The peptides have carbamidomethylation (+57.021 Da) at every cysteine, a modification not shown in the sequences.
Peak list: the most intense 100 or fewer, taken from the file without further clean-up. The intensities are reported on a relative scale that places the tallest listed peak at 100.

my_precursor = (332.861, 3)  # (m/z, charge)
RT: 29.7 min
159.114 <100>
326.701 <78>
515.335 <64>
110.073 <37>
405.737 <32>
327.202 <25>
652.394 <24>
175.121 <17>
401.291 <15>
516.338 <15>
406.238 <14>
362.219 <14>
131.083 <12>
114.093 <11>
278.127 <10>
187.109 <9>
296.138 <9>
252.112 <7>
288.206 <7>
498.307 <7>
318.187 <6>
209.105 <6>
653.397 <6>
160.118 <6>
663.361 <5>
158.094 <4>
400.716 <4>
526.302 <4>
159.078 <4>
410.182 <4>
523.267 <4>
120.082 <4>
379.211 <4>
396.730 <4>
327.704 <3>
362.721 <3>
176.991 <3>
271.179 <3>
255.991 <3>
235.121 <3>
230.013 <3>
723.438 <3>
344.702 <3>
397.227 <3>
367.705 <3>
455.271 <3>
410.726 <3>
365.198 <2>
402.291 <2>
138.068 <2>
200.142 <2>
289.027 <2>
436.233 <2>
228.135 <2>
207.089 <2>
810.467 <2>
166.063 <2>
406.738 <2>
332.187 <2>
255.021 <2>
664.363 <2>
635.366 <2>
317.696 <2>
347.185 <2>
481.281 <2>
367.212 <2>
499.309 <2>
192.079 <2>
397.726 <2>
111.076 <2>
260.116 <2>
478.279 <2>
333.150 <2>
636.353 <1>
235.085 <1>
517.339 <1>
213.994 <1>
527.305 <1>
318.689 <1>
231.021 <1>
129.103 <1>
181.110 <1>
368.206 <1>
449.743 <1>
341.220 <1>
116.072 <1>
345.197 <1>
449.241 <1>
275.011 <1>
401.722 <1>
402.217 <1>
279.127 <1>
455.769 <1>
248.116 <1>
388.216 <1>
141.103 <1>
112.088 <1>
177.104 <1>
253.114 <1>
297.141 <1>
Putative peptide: SVSAHNLLR
Estimated probability: 99%
Not ruled out: none
Mods: none
Formula: C42H73N15O13
Theoretical neutral mass: 995.5512 Da
Share of listed intensity explained: 85%
Cleavages seen: 8 of 8
Protein match: Spermatogenesis-associated protein 20 (SPATA20, Q8TB22)
Residues: 647-655
Assigned peaks: 175.12 y1; 288.21 y2; 401.29 y3; 515.34 y4; 652.39 y5; 326.70 y5²⁺; 723.44 y6; 362.22 y6²⁺; 810.47 y7; 405.74 y7²⁺; 455.27 y8²⁺; 187.11 b2; 158.09 y1-NH3; 271.18 y2-NH3; 498.31 y4-NH3; 635.37 y5-NH3; 318.19 y5-NH3²⁺; 396.73 y7-H2O²⁺; 397.23 y7-NH3²⁺; 159.11 a2; 131.08 internal-SA-CO; 159.08 internal-SA; 181.11 internal-AH-CO; 200.14 internal-NL-CO; 209.11 internal-AH; 228.14 internal-NL; 252.11 internal-HN; 278.13 internal-SAH-H2O; 296.14 internal-SAH; 341.22 internal-NLL; 365.20 internal-HNL; 410.18 internal-SAHN; 436.23 internal-AHNL; 478.28 internal-HNLL; 110.07 imm(H); 112.09 imm(R-NH3); 111.08 imm(H) iso1; 160.12 a2 iso1; 253.11 internal-HN iso1; 279.13 internal-SAH-H2O iso1; 297.14 internal-SAH iso1; 318.69 y5-NH3²⁺ iso1; 327.20 y5²⁺ iso1; 327.70 y5²⁺ iso2; 362.72 y6²⁺ iso1; 397.73 y7-NH3²⁺ iso1; 402.29 y3 iso1; 406.24 y7²⁺ iso1; 406.74 y7²⁺ iso2; 455.77 y8²⁺ iso1; 499.31 y4-NH3 iso1; 516.34 y4 iso1; 517.34 y4 iso2; 653.40 y5 iso1

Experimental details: Source organism: Homo sapiens. Which fragmentation method? HCD.